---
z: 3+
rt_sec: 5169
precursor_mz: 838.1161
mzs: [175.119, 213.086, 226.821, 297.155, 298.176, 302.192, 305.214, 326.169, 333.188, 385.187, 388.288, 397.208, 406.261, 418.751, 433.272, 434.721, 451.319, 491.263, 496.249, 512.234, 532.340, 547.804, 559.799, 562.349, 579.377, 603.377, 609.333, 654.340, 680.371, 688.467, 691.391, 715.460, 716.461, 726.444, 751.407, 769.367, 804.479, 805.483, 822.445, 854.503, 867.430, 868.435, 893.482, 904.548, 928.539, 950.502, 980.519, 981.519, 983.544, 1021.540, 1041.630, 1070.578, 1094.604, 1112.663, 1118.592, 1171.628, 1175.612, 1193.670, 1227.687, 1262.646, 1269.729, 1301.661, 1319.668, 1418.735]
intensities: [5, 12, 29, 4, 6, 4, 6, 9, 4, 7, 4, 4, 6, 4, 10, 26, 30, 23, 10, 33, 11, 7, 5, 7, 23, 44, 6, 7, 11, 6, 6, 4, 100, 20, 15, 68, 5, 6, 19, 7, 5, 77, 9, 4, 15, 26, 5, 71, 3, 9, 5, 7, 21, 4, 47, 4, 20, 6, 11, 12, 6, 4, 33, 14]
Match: [TMTpro]-DAYDVLIVGSGPAGAAAAIYSAR (almost certain)
PTMs: a TMTpro tag on the N-terminus; Calculated monoisotopic mass: 2511.3294 Da; Precursor mass error: -1.2 ppm; Observed mass: 2511.326 Da
Assignments: b5 at 868.435; b6 at 981.519; b4 at 769.367; y12 at 1118.592; y15 at 1319.668; y10 at 950.502; b7 at 1094.604; y13 at 1175.612; y8 at 822.445; y7 at 751.407; y16 at 1418.735; y14 at 1262.646; y6 at 680.371; y4 at 496.249; y9 at 893.482; y11 at 1021.540; b3 at 654.340; y5 at 609.333; b8 at 1193.670; intact tag at 305.214; y12^2 at 559.799; y1 at 175.119; y3 at 333.188; y15-H2O at 1301.661; internal-PAGA at 297.155
Likely interfering peptide: [TMTpro]-QVAIPDIADLTSEQFQK[TMTpro] [z=3] - y1 at 451.319; b2 at 532.340; y2 at 579.377; b3 at 603.377; b4 at 716.461; y3 at 726.444; y4 at 854.503; b6 at 928.539; y5 at 983.544; b7 at 1041.630; y6 at 1070.578; b8 at 1112.663; y7 at 1171.628; b9 at 1227.687

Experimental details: The protease used was trypsin. Spectrometer: Orbitrap Fusion Lumos.